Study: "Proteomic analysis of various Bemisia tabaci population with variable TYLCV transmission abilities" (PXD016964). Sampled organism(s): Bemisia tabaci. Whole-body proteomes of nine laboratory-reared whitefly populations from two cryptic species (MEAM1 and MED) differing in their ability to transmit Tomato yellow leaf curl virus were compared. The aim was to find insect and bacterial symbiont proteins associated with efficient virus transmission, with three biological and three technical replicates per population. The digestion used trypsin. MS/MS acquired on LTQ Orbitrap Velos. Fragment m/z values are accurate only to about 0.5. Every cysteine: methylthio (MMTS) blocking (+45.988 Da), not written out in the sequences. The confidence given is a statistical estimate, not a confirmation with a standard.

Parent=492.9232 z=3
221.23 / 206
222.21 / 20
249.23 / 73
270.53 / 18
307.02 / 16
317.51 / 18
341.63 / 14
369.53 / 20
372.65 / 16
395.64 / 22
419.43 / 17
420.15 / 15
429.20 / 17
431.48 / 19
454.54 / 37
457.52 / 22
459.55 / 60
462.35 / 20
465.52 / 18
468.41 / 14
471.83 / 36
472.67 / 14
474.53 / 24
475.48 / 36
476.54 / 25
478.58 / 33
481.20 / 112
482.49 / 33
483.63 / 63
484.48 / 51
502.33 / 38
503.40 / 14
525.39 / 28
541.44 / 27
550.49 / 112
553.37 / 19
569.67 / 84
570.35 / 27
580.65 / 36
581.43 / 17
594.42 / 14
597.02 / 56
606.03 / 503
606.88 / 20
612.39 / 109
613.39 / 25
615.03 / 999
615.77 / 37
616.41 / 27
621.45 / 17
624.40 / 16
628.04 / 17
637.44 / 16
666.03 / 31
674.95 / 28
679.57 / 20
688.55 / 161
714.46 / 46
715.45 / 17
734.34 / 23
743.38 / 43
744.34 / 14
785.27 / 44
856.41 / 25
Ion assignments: y5 (525.39), y6 (612.39), y7 (743.38), y8 (856.41), y10++ (550.49), y11++ (615.03), y12++ (688.55), b2 (249.23), b6 (734.34), b12++ (666.03), y11-H2O++ (606.03), a2 (221.23), y6 iso1 (613.39), y7 iso1 (744.34)
Candidate: TFEDKLMSAHLGK [very strong]
Molecular formula: C65H105N17O20S
Theoretical neutral mass: 1475.7442 Da
Bonds covered: 8 of 12
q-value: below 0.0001
From protein: Myosin heavy chain, muscle (BEMITA_LOCUS1370, A0A9P0A0Z4)
Position in protein: 548-560
Precursor neutral mass: 1475.748 Da
Stretches of unproven order: D4-K5, A9-G12